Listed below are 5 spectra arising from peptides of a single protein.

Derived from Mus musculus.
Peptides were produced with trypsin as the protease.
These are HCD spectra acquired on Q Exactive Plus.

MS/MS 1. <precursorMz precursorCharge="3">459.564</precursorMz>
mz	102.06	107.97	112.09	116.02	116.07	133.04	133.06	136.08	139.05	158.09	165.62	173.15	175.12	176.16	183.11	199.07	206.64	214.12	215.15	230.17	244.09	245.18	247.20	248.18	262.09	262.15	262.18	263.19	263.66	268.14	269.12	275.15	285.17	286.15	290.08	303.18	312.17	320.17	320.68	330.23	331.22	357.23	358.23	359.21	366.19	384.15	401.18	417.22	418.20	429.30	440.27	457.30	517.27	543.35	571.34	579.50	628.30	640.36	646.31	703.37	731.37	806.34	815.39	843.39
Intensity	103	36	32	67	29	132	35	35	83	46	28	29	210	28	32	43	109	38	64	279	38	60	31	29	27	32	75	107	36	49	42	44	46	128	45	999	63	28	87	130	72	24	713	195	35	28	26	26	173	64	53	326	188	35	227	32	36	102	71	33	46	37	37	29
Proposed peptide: [+229.1629]-QVNC[+57.0215]EVDQR
Match probability: 0.99
Peak labels:
mz,ion
303.18,y2
358.23,b1
457.30,b2
230.17,tag ion
571.34,b3
175.12,y1
517.27,y4
418.20,y3
133.04,Imm-C(cam)
330.23,a1
286.15,y2-17
102.06,Imm-E
646.31,y5
429.30,a2
440.27,b2-17
158.09,y1-17
285.17,y2-18
731.37,b4
290.08,int. C[+57.0215]E
214.12,int. VN
244.09,int. DQ
806.34,y6
628.30,y5-18
543.35,a3
703.37,a4
112.09,Imm-R-17
843.39,b5-17
262.09,int. C[+57.0215]E-28
401.18,y3-17

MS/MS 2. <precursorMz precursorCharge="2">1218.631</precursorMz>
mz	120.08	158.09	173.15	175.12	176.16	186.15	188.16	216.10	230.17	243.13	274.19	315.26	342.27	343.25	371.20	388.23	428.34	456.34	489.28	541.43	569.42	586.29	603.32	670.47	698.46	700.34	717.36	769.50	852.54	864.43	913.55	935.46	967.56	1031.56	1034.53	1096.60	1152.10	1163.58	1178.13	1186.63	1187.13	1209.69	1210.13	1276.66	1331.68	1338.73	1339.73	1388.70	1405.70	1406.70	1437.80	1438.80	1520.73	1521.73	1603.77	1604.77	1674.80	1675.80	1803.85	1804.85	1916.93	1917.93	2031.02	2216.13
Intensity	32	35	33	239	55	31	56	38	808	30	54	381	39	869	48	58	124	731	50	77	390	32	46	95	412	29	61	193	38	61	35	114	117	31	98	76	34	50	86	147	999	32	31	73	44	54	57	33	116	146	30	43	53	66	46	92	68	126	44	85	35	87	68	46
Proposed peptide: [+229.1629]-LLLEAM[+15.9949]DELEVAFNNTNVR
Match probability: 0.99
Peak labels:
mz,ion
343.25,b1
230.17,tag ion
456.34,b2
698.46,b4
569.42,b3
315.26,a1
175.12,y1
769.50,b5
1186.63,precursor-64^2
1406.70,y12 iso1
1675.80,y15-64 iso1
428.34,a2
967.56,b7-64
1405.70,y12
935.46,y8
1034.53,y9
670.47,a4
1804.85,y16-64 iso1
541.43,a3
1096.60,b8-64
1276.66,y11
2031.02,b16-18
1674.80,y15-64
1521.73,y13 iso1
864.43,y7
717.36,y6
388.23,y3
1339.73,b10-64 iso1
274.19,y2
1338.73,b10-64
1520.73,y13
1163.58,y10
489.28,y4
371.20,y3-17
603.32,y5
1603.77,y14-64
1803.85,y16-64
1438.80,b11-64 iso1
852.54,b6-64
216.10,int. NT
1916.93,y17-64
158.09,y1-17
1209.69,b9-64
586.29,y5-17
120.08,Imm-F
1031.56,b7
1210.13,precursor-17^2
1437.80,b11-64
243.13,int. LE
700.34,y6-17

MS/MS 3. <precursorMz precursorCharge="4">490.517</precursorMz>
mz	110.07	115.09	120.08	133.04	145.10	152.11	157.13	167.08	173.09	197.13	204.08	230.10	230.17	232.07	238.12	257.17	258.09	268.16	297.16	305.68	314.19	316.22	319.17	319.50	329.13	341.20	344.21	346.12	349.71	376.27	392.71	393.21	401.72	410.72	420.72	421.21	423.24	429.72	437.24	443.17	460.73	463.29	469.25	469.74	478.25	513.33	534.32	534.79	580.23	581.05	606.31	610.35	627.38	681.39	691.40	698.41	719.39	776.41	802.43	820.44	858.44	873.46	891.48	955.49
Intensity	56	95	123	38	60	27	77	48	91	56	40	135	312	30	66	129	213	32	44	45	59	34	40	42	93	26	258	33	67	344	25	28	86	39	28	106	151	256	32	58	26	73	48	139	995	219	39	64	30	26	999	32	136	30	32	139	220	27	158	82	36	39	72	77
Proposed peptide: [+229.1629]-NFDLTAIPC[+57.0215]ANHK[+229.1629]
Match probability: 0.99
Peak labels:
mz,ion
606.31,b3
478.25,y6^2
376.27,y1
230.17,tag ion
344.21,b1
429.72,y5^2
719.39,b4
513.33,y2
258.09,int. PC[+57.0215]
802.43,b5-18
698.41,y4
469.74,y6-17^2
627.38,y3
230.10,int. PC[+57.0215]-28
257.17,y2^2
120.08,Imm-F
421.21,y5-17^2
329.13,int. PC[+57.0215]A
173.09,int. TA
820.44,b5
955.49,y6
463.29,a2
891.48,b6
349.71,y4^2
534.79,y7^2
145.10,int. TA-28
314.19,y3^2
443.17,int. PC[+57.0215]AN
110.07,Imm-H
305.68,y3-17^2
319.50,y6^3 iso1
319.17,y6^3
204.08,int. C[+57.0215]A-28
873.46,b6-18
133.04,Imm-C(cam)
858.44,y5
316.22,a1
346.12,int. C[+57.0215]AN
691.40,a4
610.35,y3-17
580.23,int. PC[+57.0215]ANH
232.07,int. C[+57.0215]A
681.39,y4-17
341.20,y4-17^2

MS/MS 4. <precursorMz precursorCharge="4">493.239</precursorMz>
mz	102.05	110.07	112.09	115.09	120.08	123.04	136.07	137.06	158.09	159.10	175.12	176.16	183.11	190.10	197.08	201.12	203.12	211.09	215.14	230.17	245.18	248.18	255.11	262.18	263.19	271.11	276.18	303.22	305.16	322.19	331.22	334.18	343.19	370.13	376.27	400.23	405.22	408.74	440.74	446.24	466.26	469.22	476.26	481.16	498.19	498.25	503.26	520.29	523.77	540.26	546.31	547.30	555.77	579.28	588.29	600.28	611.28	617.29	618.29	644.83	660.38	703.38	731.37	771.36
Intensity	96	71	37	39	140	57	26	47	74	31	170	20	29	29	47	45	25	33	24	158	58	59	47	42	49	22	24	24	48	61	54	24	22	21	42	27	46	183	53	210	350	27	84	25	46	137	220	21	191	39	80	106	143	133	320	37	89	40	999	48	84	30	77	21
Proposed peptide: [+229.1629]-TDGDIEDDRLAAM[+15.9949]FR
Match probability: 0.99
Peak labels:
mz,ion
618.29,b4
466.26,y8-64^2
503.26,b3
446.24,b2
523.77,y9-64^2
408.74,y7-64^2
175.12,y1
230.17,tag ion
555.77,y9^2
120.08,Imm-F
498.25,y8^2
547.30,y5-64
102.05,Imm-E
476.26,y4-64
660.38,y6-64
731.37,b5
158.09,y1-17
322.19,y2
331.22,b1
440.74,y7^2
305.16,y2-17
405.22,y3-64
540.26,y4
600.28,b4-18
112.09,Imm-R-17
703.38,a5
469.22,y3
303.22,a1

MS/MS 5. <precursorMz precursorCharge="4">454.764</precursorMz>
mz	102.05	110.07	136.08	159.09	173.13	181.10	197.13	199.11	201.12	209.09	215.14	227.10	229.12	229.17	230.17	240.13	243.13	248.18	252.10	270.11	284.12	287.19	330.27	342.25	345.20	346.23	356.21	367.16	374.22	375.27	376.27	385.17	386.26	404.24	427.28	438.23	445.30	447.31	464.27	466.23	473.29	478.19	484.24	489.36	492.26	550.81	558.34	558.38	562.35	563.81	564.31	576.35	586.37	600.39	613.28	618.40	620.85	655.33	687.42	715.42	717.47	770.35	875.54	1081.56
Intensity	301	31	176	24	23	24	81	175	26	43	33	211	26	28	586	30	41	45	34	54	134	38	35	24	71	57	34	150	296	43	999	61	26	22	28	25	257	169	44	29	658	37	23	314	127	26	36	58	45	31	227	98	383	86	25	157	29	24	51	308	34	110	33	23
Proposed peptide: [+229.1629]-GSVLEPEGTVEIK[+229.1629]
Match probability: 0.99
Peak labels:
mz,ion
376.27,y1
473.29,b3
230.17,tag ion
586.37,b4
489.36,y2
715.42,b5
102.05,Imm-E
374.22,b2
445.30,a3
227.10,int. EP
199.11,int. EP-28
618.40,y3
284.12,int. PEG
600.39,y3-18
385.17,int. PEGT
558.38,a4
346.23,a2
687.42,a5
209.09,int. EP-18
243.13,int. LE
287.19,b1
356.21,b2-18
717.47,y4
875.54,y6
215.14,int. LE-28
229.12,int. VE
201.12,int. TV
613.28,int. PEGTVE
173.13,int. TV-28
484.24,int. PEGTV
1081.56,b9-18

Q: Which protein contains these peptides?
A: Acetyl-CoA carboxylase 1 (Acaca, Q5SWU9).